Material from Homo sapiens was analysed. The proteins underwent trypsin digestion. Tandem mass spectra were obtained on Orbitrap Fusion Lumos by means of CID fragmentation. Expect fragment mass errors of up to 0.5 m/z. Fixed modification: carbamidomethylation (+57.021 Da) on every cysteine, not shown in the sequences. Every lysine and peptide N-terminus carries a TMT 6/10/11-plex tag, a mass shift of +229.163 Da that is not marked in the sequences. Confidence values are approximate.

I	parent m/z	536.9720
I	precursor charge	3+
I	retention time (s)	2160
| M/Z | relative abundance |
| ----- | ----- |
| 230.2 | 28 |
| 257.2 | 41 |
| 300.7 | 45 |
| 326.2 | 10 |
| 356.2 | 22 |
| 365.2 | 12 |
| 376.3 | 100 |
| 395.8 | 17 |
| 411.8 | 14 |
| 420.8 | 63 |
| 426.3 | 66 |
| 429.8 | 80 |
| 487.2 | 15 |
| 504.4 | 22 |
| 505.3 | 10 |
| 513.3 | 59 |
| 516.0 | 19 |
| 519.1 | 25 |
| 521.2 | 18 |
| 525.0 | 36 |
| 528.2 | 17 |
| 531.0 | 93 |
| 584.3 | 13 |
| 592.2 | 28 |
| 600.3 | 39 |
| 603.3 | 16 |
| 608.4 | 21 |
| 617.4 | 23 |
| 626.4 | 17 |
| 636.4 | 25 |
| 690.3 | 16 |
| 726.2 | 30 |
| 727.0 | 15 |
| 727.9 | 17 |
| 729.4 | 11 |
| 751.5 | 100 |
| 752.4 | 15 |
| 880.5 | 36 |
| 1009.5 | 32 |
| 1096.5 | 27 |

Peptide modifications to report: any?
None.

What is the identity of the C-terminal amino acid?
Lysine (K).

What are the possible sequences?
PVPLDEESHK, 0.99

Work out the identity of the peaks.
| m/z | ion |
|---|---|
| 257.2 | y2^2+ |
| 300.7 | y3^2+ |
| 365.2 | y4^2+ |
| 376.3 | y1 |
| 426.3 | b2 |
| 429.8 | y5^2+ |
| 487.2 | y6^2+ |
| 513.3 | y2 |
| 531.0 | precursor-H2O^3+ |
| 592.2 | y8^2+ |
| 600.3 | y3 |
| 608.4 | a4 or b9-H2O^2+ |
| 617.4 | b9^2+ |
| 636.4 | b4 |
| 729.4 | y4 |
| 751.5 | b5 |
| 752.4 | b5 isotope |
| 880.5 | b6 |
| 1009.5 | b7 |
| 1096.5 | b8 |

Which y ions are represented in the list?
y1, y2, y3, y4, y5, y6 and y8.

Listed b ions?
b2, b4, b5, b6, b7, b8 and b9.